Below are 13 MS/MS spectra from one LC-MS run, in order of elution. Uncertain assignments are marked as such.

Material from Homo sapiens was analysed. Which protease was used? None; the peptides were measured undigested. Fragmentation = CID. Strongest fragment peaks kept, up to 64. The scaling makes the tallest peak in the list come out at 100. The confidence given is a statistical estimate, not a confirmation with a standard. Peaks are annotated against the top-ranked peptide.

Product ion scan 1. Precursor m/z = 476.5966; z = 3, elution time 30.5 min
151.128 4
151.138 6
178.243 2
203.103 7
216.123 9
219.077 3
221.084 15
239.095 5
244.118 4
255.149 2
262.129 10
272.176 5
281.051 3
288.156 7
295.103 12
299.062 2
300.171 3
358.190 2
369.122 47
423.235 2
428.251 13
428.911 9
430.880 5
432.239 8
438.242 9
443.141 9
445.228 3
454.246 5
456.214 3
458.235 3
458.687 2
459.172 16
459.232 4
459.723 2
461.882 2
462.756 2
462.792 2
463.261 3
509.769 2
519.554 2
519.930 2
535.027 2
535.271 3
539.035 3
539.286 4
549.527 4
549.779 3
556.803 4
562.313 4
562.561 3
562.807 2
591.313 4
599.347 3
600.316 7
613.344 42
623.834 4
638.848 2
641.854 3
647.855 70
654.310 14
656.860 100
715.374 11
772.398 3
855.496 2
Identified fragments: y2 +SP at 203.103, y4 +EL at 445.228, b6 at 855.496, b6 2+ at 428.251, b8 2+ +QE at 556.803, b9 2+ +L at 613.344, b10 2+ +S at 656.860, y9-NH3 2+ at 549.779, b10-H2O 2+ at 647.855, internal WL-CO at 272.176, internal WL at 300.171
Best candidate: RRWLKDQELSP
Posterior probability: 90%
Competing matches: none
Species: Homo sapiens
Order not fixed by the main ion series: R1-D6

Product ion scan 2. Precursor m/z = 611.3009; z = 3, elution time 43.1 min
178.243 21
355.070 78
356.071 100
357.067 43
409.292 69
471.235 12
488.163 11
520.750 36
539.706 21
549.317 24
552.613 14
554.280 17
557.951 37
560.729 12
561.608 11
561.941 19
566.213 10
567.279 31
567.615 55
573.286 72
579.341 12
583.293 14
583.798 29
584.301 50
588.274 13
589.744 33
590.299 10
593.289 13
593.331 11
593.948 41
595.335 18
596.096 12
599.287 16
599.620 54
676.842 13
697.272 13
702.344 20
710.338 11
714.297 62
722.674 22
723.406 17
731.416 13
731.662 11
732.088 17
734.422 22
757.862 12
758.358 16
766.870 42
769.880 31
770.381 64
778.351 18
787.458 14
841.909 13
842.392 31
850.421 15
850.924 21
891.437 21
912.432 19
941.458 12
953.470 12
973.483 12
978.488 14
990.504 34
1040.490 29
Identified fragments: y6 at 714.297, y7 +K at 842.392, y8 +V at 941.458, y8 2+ at 471.235, y11 2+ +YWL at 702.344, y12 2+ +E at 766.870, y13 3+ +K at 554.280, y14 3+ +G at 573.286, b6 at 778.351, b7 +L at 891.437, b8 +V at 990.504, b14 2+ at 850.421, y6-NH3 at 697.272, y12-H2O 2+ at 757.862, y12-NH3 2+ at 758.358, b8-NH3 at 973.483, b14-NH3 2+ at 841.909, b14 2+ isotope at 850.924
Best candidate: NGKEYWLVKNSWGHN
Posterior probability: 99%
Competing matches: none
Species: Homo sapiens
Order not fixed by the main ion series: Y5-W6, N10-H14

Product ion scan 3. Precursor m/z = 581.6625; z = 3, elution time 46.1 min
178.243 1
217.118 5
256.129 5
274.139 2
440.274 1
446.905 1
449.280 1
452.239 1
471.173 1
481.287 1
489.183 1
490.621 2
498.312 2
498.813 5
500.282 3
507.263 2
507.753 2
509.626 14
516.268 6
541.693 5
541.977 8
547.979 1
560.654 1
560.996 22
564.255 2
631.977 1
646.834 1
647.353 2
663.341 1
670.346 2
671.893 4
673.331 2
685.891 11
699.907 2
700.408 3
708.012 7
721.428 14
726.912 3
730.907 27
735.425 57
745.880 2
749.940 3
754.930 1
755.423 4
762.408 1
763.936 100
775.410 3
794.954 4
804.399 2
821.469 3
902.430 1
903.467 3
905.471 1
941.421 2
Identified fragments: y2 +PT at 217.118, y3 +G at 274.139, y13 2+ at 730.907, y14 2+ +K at 794.954, b12 2+ at 685.891, b13 2+ +V at 735.425, b14 2+ +G at 763.936, y3-H2O at 256.129, b13-NH3 2+ at 726.912, b14-H2O 2+ at 754.930, b14-NH3 2+ at 755.423
Best candidate: GPKPLFRRMSSLVGPT
Posterior probability: 90%
Competing matches: none
Species: Homo sapiens
Order not fixed by the main ion series: G1-P2, P4-L12, P15-T16
Apparently also in the isolation window: TRLEFQQQL/2 at m/z 581.81, with b4 at 500.282, b5 at 647.353, b6 at 775.410, b7 at 903.467, y7 at 905.471

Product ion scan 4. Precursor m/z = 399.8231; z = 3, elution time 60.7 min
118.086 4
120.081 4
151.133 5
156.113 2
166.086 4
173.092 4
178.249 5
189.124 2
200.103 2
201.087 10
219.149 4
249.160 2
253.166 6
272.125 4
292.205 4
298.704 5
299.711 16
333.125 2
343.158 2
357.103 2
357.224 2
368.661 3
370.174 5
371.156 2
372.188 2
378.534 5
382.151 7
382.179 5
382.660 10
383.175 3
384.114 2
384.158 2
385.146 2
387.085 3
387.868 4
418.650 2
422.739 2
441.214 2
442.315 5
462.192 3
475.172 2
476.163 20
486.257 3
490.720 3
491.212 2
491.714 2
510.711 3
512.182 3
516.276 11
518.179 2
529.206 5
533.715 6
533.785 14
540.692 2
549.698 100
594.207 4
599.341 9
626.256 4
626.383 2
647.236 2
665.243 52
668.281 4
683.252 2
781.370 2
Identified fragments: nothing assigned
Best candidate: unknown

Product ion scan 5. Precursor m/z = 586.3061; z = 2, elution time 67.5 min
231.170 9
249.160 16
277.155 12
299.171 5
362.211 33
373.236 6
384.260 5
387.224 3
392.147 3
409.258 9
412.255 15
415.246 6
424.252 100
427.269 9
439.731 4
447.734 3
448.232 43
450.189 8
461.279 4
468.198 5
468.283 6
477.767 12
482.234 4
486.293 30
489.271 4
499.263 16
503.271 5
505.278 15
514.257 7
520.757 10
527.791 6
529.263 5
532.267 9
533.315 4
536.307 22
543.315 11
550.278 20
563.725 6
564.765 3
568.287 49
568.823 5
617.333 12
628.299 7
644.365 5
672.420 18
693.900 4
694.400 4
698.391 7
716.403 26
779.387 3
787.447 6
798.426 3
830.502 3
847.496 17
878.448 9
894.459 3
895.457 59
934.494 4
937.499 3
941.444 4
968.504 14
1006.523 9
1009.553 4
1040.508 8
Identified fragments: nothing assigned
Best candidate: not identified

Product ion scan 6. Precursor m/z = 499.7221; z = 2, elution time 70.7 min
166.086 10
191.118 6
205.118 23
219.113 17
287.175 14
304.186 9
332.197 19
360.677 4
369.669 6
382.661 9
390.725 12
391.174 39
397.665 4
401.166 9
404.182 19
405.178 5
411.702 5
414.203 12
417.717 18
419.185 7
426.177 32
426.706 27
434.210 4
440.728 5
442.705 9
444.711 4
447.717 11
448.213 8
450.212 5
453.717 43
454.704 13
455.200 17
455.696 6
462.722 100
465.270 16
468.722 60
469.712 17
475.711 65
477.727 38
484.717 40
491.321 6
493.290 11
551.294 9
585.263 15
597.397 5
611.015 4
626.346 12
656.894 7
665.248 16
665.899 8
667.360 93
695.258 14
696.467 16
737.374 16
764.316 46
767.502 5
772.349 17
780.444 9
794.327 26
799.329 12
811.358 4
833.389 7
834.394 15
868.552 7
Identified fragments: nothing assigned
Best candidate: not identified

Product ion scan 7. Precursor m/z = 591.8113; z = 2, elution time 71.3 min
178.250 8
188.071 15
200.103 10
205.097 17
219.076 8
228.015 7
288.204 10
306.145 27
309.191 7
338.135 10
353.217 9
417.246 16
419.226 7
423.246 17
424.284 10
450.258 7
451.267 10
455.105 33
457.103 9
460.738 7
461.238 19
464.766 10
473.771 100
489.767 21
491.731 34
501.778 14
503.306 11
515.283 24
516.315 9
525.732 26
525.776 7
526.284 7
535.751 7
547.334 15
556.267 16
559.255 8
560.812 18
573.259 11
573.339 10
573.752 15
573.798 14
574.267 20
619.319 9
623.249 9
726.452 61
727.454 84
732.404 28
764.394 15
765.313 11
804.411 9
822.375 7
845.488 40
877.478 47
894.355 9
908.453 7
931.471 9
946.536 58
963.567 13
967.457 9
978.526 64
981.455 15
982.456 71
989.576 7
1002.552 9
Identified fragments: nothing assigned
Best candidate: no peptide assigned

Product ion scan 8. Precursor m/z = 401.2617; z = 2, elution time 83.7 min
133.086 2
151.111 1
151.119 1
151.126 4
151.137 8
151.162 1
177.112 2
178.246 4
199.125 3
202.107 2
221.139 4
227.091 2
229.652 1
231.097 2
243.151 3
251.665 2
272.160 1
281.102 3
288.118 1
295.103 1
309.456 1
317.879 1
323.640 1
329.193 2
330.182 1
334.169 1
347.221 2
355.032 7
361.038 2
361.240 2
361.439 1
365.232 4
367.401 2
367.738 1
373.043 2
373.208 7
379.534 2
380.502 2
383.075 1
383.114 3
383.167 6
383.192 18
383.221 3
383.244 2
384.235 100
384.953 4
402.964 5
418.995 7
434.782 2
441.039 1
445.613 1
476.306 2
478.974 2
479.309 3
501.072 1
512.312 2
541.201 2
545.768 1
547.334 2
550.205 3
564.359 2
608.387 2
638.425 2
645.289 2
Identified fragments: nothing assigned
Best candidate: no reliable match

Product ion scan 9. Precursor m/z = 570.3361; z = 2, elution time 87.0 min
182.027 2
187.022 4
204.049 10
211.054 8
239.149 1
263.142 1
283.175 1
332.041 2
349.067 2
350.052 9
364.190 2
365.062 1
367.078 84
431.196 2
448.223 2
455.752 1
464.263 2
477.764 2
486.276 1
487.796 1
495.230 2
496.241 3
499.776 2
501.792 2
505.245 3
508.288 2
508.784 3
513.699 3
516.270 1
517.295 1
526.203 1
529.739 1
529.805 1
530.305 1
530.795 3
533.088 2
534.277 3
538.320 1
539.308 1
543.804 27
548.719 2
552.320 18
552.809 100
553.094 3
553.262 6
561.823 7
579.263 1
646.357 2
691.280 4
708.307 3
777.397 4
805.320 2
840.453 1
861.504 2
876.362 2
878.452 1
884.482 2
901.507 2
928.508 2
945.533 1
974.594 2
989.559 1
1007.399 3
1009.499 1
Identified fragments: nothing assigned
Best candidate: no confident match

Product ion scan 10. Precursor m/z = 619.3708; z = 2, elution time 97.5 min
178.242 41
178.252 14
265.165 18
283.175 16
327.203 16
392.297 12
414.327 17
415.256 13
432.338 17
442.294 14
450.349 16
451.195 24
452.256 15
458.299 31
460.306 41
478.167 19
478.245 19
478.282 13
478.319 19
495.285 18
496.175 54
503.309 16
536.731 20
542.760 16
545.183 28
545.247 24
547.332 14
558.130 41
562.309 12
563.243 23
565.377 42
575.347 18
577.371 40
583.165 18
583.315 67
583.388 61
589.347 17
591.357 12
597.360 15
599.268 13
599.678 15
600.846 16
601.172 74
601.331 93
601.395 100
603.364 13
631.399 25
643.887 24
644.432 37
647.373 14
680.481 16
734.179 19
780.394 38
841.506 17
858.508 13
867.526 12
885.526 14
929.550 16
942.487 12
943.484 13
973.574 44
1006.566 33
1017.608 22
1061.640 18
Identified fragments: nothing assigned
Best candidate: no reliable match

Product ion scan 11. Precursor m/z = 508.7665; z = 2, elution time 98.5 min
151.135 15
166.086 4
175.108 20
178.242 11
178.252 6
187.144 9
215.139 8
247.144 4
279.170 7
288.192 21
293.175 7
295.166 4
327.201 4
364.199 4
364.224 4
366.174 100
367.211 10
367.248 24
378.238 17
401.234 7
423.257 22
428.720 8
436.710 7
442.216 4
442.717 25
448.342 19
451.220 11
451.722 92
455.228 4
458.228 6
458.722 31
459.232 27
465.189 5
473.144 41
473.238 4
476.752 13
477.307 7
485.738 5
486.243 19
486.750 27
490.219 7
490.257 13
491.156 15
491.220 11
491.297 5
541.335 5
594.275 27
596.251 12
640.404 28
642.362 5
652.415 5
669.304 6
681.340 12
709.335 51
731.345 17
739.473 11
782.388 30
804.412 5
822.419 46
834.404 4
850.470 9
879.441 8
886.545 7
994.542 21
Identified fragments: y5 at 490.257, b2 +TL at 215.139, a2 at 187.144
Best candidate: TLPQSSSTPV
Posterior probability: 30%
Competing matches: none

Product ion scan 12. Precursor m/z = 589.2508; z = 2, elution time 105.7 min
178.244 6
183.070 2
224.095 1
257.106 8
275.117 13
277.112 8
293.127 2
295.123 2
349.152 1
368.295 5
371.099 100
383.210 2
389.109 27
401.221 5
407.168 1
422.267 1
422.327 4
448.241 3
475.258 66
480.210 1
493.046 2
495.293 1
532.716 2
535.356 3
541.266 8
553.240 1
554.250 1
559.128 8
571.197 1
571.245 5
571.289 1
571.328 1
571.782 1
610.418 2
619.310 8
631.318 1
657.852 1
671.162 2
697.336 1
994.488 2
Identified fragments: nothing assigned
Best candidate: no peptide assigned

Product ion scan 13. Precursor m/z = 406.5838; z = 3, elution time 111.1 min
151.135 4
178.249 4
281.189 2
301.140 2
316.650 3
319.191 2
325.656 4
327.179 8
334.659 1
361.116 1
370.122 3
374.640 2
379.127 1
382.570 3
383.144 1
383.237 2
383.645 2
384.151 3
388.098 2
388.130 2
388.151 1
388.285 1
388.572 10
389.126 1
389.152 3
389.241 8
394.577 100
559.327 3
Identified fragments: nothing assigned
Best candidate: unknown